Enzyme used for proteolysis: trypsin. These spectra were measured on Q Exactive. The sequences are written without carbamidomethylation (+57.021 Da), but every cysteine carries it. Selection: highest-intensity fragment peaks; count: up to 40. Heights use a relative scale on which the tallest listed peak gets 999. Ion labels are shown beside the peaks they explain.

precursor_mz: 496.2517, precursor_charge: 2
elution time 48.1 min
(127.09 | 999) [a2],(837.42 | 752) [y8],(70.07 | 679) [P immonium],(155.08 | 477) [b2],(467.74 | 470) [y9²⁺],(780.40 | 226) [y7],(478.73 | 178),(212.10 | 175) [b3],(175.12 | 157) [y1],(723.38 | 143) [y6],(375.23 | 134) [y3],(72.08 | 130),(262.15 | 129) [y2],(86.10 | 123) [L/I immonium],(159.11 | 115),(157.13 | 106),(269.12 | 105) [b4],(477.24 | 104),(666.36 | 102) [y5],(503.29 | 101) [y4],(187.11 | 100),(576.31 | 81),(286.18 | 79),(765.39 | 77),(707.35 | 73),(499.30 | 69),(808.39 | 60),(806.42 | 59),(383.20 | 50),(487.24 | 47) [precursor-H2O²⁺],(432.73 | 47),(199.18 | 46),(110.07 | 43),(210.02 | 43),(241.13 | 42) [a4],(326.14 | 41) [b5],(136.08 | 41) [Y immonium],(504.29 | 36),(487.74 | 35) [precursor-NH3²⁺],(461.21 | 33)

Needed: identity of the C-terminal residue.
Arginine, written R.

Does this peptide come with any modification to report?
None.

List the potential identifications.
GPGGGYQLSR (0.99)

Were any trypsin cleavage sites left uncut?
None were missed.

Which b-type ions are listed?
b2, b3, b4 and b5.

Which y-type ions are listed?
y1, y2, y3, y4, y5, y6, y7, y8 and y9.

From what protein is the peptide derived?
IscR (iscR, Q9HXI7), residues 60 to 69.